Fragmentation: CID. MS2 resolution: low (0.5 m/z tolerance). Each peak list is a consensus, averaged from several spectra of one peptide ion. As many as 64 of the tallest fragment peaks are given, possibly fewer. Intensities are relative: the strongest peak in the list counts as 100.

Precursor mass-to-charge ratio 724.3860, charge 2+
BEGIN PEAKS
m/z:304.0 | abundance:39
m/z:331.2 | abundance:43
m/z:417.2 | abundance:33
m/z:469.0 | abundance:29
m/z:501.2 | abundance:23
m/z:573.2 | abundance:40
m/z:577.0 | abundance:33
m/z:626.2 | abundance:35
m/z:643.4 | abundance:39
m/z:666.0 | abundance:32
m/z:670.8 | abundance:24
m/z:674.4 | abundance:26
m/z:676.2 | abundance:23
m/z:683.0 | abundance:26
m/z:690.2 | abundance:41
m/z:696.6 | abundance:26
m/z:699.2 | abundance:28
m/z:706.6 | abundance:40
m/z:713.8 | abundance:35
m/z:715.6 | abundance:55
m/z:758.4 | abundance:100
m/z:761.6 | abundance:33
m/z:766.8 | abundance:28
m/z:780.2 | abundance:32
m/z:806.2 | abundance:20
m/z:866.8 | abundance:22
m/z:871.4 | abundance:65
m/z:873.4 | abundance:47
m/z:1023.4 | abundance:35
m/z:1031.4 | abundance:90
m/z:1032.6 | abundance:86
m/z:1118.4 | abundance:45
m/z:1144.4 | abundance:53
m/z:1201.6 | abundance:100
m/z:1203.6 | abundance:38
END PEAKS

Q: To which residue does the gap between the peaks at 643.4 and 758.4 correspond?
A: The distance between the peaks is 115.0, which fits the residue mass of aspartate (D), 115.0.

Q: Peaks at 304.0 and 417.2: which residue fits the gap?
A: Between the peaks lies a gap of 113.2, matching leucine or isoleucine (L/I), for which the residue mass is 113.1.

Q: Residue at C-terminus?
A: Lysine [K].

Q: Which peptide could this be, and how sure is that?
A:
1. M(+15.99)VGLC(+57.02)LDAAAVLAK: 0.99

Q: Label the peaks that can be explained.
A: y3 331.2 | y5 501.2 | y7 643.4 | y8 758.4 | y9 871.4 | y10 1031.4 | y11 1144.4 | y11²⁺ 573.2 | y12 1201.6 | b3 304.0 | b4 417.2 | b5 577.0 | b6 690.2 | precursor-H2O²⁺ 715.6